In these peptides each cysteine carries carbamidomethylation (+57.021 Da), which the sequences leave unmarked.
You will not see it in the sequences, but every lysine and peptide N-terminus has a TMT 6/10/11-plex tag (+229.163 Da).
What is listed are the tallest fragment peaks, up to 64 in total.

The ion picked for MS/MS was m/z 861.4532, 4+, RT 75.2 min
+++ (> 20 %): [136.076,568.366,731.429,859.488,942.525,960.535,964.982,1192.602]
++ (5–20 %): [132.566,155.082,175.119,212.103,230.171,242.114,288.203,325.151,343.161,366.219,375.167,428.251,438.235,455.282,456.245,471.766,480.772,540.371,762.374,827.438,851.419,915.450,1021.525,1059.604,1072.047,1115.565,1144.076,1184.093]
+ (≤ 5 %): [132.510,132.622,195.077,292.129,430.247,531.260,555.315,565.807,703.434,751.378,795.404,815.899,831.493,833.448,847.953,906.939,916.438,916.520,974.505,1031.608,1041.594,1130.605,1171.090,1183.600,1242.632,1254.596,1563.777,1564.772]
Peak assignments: 175.119 (y1) | 288.203 (y2) | 827.438 (y7) | 974.505 (y8) | 1130.605 (y9) | 565.807 (y9++) | 751.378 (y12++) | 815.899 (y13++) | 851.419 (y14++) | 915.450 (y15++) | 964.982 (y16++) | 1021.525 (y17++) | 1072.047 (y18++) | 1115.565 (y19++) | 1144.076 (y20++) | 1192.602 (y21++) | 795.404 (y21+++) | 455.282 (b2) | 568.366 (b3) | 731.429 (b4) | 859.488 (b5) | 960.535 (b6) | 1059.604 (b7) | 906.939 (y15-NH3++) | 1183.600 (y21-H2O++) | 1184.093 (y21-NH3++) | 942.525 (b6-H2O) | 1041.594 (b7-H2O) | 540.371 (a3) | 703.434 (a4) | 831.493 (a5) | 1031.608 (a7) | 155.082 (int(PG)) | 242.114 (int(PGS)) | 292.129 (int(YQ)) | 343.161 (int(PGST)) | 456.245 (int(PGSTI)) | 555.315 (int(PGSTIV)) | 136.076 (imm(Y)) | 230.171 (intact tag)
Putative peptide: PQLYQTVPGSTIVQAEQQDRFPQQGELR (high, 99%)
PTMs: only the fixed ones; Chemical formula: C148[13C]4H241N42[15N]O48; Mass error: -0.2 ppm; Intensity explained: 79%; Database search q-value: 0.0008; Source protein: Phycobiliprotein ApcE (apcE, P28035); Residues: 14-41; Taxon: Synechococcus sp.; Precursor neutral mass: 3441.784 Da

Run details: The origin of the sample is Synechococcus elongatus PCC 7942 = FACHB-805. Sample details: strain: PCC 7942; time: dawn; extract: insoluble pellet fraction. The proteins had been digested by trypsin. The instrument was Orbitrap Fusion Lumos, and the fragmentation method was HCD.